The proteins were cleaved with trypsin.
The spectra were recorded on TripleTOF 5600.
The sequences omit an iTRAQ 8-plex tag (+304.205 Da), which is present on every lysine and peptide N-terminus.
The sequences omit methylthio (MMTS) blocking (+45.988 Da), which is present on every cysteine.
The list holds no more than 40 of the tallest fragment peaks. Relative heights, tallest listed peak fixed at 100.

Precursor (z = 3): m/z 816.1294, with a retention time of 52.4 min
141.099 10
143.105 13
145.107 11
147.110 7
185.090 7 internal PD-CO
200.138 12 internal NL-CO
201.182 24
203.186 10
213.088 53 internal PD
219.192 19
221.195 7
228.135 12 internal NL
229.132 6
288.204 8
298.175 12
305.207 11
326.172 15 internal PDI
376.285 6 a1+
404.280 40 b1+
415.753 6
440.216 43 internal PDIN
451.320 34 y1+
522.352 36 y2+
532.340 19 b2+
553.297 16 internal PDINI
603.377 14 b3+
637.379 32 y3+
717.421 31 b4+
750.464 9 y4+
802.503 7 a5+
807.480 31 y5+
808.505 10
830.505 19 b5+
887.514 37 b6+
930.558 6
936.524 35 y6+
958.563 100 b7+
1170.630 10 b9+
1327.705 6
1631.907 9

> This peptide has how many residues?
It contains 18 residues.

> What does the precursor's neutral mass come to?
2445.366 Da, from (m/z − 1.00728) × 3.

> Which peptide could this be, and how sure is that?
VQANLGAPDINIEGLDAK 0.99

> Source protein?
Neuroblast differentiation-associated protein AHNAK (AHNAK, Q09666), residues 5164 to 5181.

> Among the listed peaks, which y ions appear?
y1, y2, y3, y4, y5 and y6.